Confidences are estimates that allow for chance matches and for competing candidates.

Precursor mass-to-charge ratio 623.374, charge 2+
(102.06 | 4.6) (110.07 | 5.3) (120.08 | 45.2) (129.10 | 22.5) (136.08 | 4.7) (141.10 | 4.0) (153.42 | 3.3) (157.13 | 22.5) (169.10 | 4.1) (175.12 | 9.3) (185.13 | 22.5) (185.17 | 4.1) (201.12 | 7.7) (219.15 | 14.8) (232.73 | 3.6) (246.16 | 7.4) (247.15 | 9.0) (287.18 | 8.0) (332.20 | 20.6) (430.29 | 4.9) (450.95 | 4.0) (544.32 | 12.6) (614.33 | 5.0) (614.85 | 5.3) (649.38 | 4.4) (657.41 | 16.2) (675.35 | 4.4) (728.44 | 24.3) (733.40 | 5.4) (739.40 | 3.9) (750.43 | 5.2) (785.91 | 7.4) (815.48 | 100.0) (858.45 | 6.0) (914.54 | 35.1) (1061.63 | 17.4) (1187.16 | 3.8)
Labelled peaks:
| m/z | ion |
|---|---|
| 175.12 | y(1) |
| 246.16 | y(2) |
| 430.29 | y(4) |
| 544.32 | y(5) |
| 657.41 | y(6) |
| 728.44 | y(7) |
| 815.48 | y(8) |
| 914.54 | y(9) |
| 1061.63 | y(10) |
| 185.13 | b(2) |
| 332.20 | b(3) |
| 157.13 | a(2) |
| 614.85 | precursor-NH3++ |
| 219.15 | internal-FV-CO |
| 247.15 | internal-FV |
| 120.08 | Imm-F |
Match: ALFVSALNALAR, 99%
PTMs: none
Calculated mass: 1244.7241 Da
Cleavages seen: 9 of 11
Species: Acididesulfobacillus acetoxydans
Precursor neutral mass: 1244.733 Da

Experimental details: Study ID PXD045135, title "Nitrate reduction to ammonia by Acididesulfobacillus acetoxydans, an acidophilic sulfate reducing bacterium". Source organism: Acididesulfobacillus acetoxydans. Sample conditions: strain: DSM 29876; material: cells; medium: anoxic basal medium with glycerol and yeast extract; time: mid-exponential phase; treatment: nitrate as electron acceptor (20 mM nitrate). The proteins underwent trypsin digestion. Mass spectrometer Orbitrap Exploris 480, fragmentation HCD.